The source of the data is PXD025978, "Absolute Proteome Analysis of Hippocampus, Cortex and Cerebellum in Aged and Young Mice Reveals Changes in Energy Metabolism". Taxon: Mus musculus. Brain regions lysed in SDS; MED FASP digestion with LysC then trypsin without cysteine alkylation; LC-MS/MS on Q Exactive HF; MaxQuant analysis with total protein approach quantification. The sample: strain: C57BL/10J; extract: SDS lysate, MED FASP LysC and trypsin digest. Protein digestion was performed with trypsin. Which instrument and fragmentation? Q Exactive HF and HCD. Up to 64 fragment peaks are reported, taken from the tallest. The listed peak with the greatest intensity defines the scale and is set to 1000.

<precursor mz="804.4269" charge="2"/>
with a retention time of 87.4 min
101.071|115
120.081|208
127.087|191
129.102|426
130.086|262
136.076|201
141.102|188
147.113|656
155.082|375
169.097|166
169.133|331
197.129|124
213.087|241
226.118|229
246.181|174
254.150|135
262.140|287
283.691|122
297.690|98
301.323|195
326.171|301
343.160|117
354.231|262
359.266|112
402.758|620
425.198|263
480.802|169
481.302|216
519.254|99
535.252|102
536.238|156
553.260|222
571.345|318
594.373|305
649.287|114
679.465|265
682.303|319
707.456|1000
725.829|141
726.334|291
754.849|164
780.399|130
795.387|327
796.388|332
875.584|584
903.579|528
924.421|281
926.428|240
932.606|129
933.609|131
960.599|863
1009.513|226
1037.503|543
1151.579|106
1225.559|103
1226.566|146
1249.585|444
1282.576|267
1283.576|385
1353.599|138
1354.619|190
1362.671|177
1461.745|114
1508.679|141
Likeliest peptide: REAEYFQLPDLVK - confident
Modified residues: none | Bond coverage: 5 of 12 | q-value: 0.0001 | From protein: BTB/POZ domain-containing protein KCTD16 (Kctd16, Q5DTY9) | Precursor neutral mass: 1606.839 Da
What each peak is:
m/z 147.113: y(1)
m/z 246.181: y(2)
m/z 359.266: y(3)
m/z 571.345: y(5)
m/z 924.421: b(7)
m/z 1037.503: b(8)
m/z 519.254: b(8) 2+
m/z 1249.585: b(10)
m/z 1362.671: b(11)
m/z 1461.745: b(12)
m/z 129.102: y(1)-H2O
m/z 130.086: y(1)-NH3
m/z 1009.513: a(8)
m/z 326.171: int. LPD
m/z 101.071: imm Q
m/z 120.081: imm F
m/z 136.076: imm Y